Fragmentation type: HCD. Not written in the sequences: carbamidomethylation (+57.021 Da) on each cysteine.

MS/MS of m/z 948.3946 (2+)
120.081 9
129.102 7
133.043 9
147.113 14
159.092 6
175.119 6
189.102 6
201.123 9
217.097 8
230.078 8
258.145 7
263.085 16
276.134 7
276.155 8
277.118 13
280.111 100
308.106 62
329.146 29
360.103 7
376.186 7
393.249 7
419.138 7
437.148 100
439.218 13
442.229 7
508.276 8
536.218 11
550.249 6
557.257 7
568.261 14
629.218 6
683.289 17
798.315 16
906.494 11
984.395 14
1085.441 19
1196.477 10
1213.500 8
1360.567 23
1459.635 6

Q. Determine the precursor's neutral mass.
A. 1894.775 Da; that is (m/z − 1.00728) times 2.

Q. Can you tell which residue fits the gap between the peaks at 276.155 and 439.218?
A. Difference 163.063, in line with tyrosine (Y) (residue mass 163.063).

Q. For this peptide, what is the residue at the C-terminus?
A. Lysine [K].

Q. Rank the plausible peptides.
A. CFEVFQTWDDEYEK
Match confidence: 99%

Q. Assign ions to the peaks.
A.
437.148  b3
280.111  a2
308.106  b2
1360.567  y10
1085.441  y8
683.289  b5
798.315  y6
568.261  y4
984.395  y7
147.113  y1
439.218  y3
277.118  int FE
536.218  b4
1196.477  b9-NH3
133.043  a1
120.081  immonium F
1213.500  b9
276.155  y2
360.103  int DDE
258.145  y2-H2O
129.102  y1-H2O
376.186  int FEV
276.134  int FQ
419.138  b3-H2O
550.249  y4-H2O
159.092  immonium W
1459.635  y11

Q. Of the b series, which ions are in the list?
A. b2, b3, b4, b5 and b9.